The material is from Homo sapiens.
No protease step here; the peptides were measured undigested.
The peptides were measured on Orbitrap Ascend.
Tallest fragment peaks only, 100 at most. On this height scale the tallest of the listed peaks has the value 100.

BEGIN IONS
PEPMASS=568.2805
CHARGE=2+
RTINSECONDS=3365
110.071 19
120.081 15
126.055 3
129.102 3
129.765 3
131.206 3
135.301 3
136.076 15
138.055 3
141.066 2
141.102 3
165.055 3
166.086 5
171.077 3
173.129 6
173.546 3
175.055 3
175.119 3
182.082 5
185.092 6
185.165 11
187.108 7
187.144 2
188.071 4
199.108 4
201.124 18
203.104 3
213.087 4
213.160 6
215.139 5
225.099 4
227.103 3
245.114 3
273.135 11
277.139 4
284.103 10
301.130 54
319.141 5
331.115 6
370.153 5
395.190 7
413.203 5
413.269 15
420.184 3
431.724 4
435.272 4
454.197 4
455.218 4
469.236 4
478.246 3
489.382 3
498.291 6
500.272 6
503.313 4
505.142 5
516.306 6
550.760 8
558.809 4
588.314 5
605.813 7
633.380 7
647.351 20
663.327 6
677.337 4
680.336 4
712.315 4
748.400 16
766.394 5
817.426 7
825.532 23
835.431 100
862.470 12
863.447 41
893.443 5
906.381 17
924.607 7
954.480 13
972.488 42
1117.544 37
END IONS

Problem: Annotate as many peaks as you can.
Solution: y1 +F = 166.086 | y3 +RL = 435.272 | y5 +PD = 647.351 | y6 +T = 748.400 | y7 +S = 835.431 | y8 +H = 972.488 | b2 +YH = 301.130 | y7-H2O = 817.426 | y8-H2O = 954.480 | b3-H2O = 370.153 | a2 = 273.135 | int. PD-CO = 185.092 | int. TP = 199.108 | int. PD = 213.087 | int. HS = 225.099 | imm(H) = 110.071 | imm(F) = 120.081 | imm(Y) = 136.076

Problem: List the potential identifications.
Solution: {"YHSTPDRLF": "confident"}